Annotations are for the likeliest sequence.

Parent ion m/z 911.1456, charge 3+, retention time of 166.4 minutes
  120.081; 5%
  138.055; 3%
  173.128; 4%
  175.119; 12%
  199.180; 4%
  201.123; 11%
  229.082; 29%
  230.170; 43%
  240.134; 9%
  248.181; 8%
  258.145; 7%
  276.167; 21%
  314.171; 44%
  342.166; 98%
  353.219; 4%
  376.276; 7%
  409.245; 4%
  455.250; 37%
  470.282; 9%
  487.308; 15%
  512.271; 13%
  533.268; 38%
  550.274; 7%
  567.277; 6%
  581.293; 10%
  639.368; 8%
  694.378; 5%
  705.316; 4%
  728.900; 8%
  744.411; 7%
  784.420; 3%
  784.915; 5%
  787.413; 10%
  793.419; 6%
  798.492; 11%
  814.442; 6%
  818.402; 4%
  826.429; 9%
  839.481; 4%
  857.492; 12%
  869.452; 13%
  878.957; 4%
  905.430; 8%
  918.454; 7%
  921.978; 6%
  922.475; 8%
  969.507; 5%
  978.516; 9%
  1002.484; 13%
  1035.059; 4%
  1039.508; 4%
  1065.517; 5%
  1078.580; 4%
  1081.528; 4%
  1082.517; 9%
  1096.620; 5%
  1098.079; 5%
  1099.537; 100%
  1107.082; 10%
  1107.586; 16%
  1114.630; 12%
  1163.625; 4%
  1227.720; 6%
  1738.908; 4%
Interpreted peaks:
173.128 int SI-CO
175.119 y(1)
201.123 int SI
229.082 b(2)
230.170 cleaved tag
240.134 int LGS-H2O
258.145 int LGS
276.167 y(2)
314.171 a(3)
342.166 b(3)
455.250 b(4)
487.308 int EK(tmt)
512.271 b(5)
533.268 y(4)
550.274 y(10)++
567.277 int PPSLGD
581.293 b(6)-H2O
694.378 b(7)-H2O
705.316 y(6)
728.900 y(11)++
784.420 y(12)-H2O++
784.915 y(12)-NH3++
793.419 y(12)++
818.402 y(7)
905.430 y(8)
1002.484 y(9)
1081.528 y(10)-H2O
1082.517 y(10)-NH3
1099.537 y(10)
Peptide call: (ac)-ADLLGSILSSM(ox)EK(tmt)PPSLGDQETR
Certainty: probable, 90%
Theoretical neutral mass: 2730.3949 Da
Matched intensity: 70%
Protein's organism: Homo sapiens
Observed mass: 2730.415 Da
Order not shown by the fragments: A1-D2, S6-M11, G18-D19, Q20-E21

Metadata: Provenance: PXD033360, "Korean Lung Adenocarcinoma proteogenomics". Sampled organism(s): Homo sapiens. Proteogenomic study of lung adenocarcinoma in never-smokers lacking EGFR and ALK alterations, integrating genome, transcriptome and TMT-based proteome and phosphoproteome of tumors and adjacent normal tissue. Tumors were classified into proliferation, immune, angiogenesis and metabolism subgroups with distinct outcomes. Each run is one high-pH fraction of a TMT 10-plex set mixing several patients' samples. Experimental condition: material: lung tissue; clinical group: never-smoker lung adenocarcinoma without EGFR or ALK alteration; extract: tryptic peptides, high-pH reversed-phase fraction, global proteome; fraction: 4. The proteins had been digested by trypsin. The instrument was Q Exactive, and the fragmentation method was HCD.